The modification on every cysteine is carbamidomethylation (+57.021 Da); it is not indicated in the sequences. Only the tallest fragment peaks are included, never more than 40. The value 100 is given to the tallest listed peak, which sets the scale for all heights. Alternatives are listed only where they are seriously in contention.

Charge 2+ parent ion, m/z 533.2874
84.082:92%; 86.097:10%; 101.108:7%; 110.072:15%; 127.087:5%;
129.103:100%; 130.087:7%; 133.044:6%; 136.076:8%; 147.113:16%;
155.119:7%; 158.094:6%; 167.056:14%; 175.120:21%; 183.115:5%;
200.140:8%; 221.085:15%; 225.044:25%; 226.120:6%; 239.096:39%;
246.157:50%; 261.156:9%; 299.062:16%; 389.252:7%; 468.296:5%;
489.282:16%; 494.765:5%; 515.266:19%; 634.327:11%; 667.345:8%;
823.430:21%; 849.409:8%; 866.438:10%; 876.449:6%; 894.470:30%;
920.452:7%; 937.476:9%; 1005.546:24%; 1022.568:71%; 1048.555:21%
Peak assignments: 84.082 -> Imm-K-NH3, 101.108 -> Imm-K, 129.103 -> y1-H2O, 130.087 -> y1-NH3, 136.076 -> Imm-Y, 147.113 -> y1, 226.120 -> b2-NH3, 261.156 -> y2, 389.252 -> y3, 667.345 -> y5, 823.430 -> y7, 894.470 -> y8
Best hit: K[+43.0058]AGVYDKNK
Match probability: 30%
Also possible: KAGVYDK[+43.0058]NK - 5%
The peaks do not settle the modification site.

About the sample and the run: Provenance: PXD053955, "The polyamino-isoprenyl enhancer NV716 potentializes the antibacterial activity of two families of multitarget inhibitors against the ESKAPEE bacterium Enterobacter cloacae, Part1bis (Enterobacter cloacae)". The sample was taken from Enterobacter cloacae. The sample: strain: ATCC 23355; material: cell lysate; extract: streptavidin enrichment of click-labelled proteins. Digested with trypsin. Measurements were performed with Q Exactive Plus as the instrument. Multiply charged fragments may be listed at their singly charged m/z, since the data were charge-deconvoluted.